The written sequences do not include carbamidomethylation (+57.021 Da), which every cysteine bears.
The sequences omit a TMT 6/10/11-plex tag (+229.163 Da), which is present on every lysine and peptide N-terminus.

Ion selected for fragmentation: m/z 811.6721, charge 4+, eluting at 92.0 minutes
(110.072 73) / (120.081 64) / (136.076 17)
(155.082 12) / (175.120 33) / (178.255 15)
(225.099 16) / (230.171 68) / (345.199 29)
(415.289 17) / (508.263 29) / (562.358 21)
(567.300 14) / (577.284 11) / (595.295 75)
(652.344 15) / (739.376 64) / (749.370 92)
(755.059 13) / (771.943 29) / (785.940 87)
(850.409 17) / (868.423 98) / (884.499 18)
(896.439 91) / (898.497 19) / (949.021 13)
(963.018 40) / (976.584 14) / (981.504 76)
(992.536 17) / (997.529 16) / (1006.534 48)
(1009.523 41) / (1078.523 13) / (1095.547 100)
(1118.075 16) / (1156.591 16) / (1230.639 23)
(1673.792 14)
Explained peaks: y1+ at 175.120, y5+ at 652.344, y6+ at 739.376, y7+ at 868.423, y8+ at 981.504, y9+ at 1095.547, y15+ at 1673.792, y18++ at 1118.075, b1+ at 345.199, b2+ at 508.263, b3+ at 595.295, b5+ at 749.370, b6+ at 896.439, b7+ at 1009.523, b8+ at 1156.591, b10++ at 785.940, b13++ at 898.497, b14++ at 963.018, b15++ at 1006.534, b17+++ at 755.059, y7-H2O+ at 850.409, y9-NH3+ at 1078.523, b3-H2O+ at 577.284, b15-H2O++ at 997.529, a3+ at 567.300, int. PG at 155.082, int. SH at 225.099, int. GK at 415.289, int. FGK at 562.358, imm(H) at 110.072, imm(F) at 120.081, imm(Y) at 136.076, intact tag at 230.171
ID: DYSPGFLFGKPGAESHNIESSNYIR 99%
Modifications: only the fixed ones
Elemental formula: C141[13C]8H221N35[15N]2O44
Backbone bonds with an ion: 17 of 24
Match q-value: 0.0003
Protein match: Peptidase U32 (Dhaf_3558, B8FQB5)
Species: Desulfitobacterium hafniense
Observed mass: 3242.659 Da

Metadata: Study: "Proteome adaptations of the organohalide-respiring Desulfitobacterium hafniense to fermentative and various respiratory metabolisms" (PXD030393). This one is from Desulfitobacterium hafniense DCB-2. Protein digestion was performed with trypsin. Mass spectrometer Orbitrap Fusion Lumos, fragmentation HCD.